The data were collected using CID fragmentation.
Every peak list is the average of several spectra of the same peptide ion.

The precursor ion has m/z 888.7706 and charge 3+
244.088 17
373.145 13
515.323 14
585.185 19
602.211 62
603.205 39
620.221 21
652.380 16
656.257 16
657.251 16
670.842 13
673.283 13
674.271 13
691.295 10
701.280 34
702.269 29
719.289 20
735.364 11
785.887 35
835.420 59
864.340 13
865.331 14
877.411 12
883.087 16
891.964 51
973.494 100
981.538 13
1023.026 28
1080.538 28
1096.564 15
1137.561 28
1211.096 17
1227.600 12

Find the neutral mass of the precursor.
2663.290 Da. Working: subtract the proton mass 1.00728 from the m/z, then multiply by 3.

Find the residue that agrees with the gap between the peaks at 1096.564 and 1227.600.
With a residue mass of 131.040, methionine (M) matches the gap of 131.036.

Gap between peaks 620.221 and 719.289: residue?
They sit 99.068 apart, and that matches valine (V) (residue mass 99.068).

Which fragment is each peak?
b2 = 244.088, b3-H2O = 373.145, y4 = 515.323, b5-H2O = 602.211, b5-H2O iso1 = 603.205, b5 = 620.221, y5 = 652.380, y11++ = 670.842, a6 = 691.295, b6-H2O = 701.280, b6-NH3 = 702.269, b6 = 719.289, y12++ = 735.364, y13++ = 785.887, y14++ = 835.420, b7-H2O = 864.340, b7-NH3 = 865.331, p-NH3+++ = 883.087, y15++ = 891.964, y16++ = 973.494, y8 = 981.538, y17++ = 1023.026, y18++ = 1080.538, y9 = 1096.564, y19++ = 1137.561, y20++ = 1211.096, y10 = 1227.600

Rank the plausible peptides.
ENFNDVYIVTELMDTDLHQIVR, almost certain, 99%

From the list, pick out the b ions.
b2, b5 and b6.

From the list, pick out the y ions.
y4, y5, y8, y9, y10, y11, y12, y13, y14, y15, y16, y17, y18, y19 and y20.